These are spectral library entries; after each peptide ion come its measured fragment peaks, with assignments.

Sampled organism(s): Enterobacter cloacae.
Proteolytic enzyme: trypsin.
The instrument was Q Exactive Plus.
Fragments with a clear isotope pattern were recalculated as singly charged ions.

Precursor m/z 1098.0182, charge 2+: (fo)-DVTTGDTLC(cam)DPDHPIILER
2195.0364: 100.0 <p>
1851.9056: 7.4
1851.8850: 2.3 <y16>
1750.8348: 8.4 <y15>
1578.7982: 6.1 <y13>
1477.7554: 8.6 <y12>
1455.5728: 10.5 <b13>
1429.5948: 2.8
1427.5760: 3.0 <a13>
1366.6539: 1.7
1364.6772: 6.8
1364.6659: 24.8 <y11>
1348.6403: 2.5
1204.6382: 17.6 <y10>
1092.0675: 1.6
1090.0015: 3.2
1089.6096: 95.8 <y9>
1089.0190: 5.4 <p-H2O^2>
1080.0229: 2.1
1027.0254: 1.5
1026.5099: 5.7 <y18^2>
976.9683: 2.3 <y17^2>
877.5292: 45.6 <y7>
876.4298: 3.0 <y15^2 M+1>
875.9355: 1.9 <y15^2>
831.3800: 1.6 <b8>
813.3648: 6.5 <b8-H2O>
789.9058: 6.5 <y13^2>
763.2931: 1.9
740.4694: 51.0 <y6>
739.3873: 2.3 <y12^2>
718.2896: 9.8 <b7>
700.2816: 11.4 <b7-H2O>
682.2645: 1.6
643.4224: 1.7 <y5>
617.2475: 2.1 <b6>
581.2199: 2.0
530.3331: 7.2 <y4>
484.2060: 7.4 <b5-H2O>
445.1937: 3.6 <b4>
439.2689: 1.5
427.1846: 19.0 <b4-H2O>
417.2474: 15.4 <y3>
375.1546: 6.5 <internal TTGD>
357.1406: 2.5
350.1466: 3.5 <internal PDH>
344.1454: 9.8 <b3>
326.1348: 10.3 <b3-H2O>
304.1618: 4.5 <y2>
276.0657: 2.3 <internal C(cam)D>
274.1042: 2.1 <internal TGD>
243.0980: 6.0 <b2>
216.0976: 1.1
215.1399: 1.4 <internal TL>
215.1038: 1.5 <a2>
182.6285: 1.0
175.1198: 13.4 <y1>
Reliability: 85%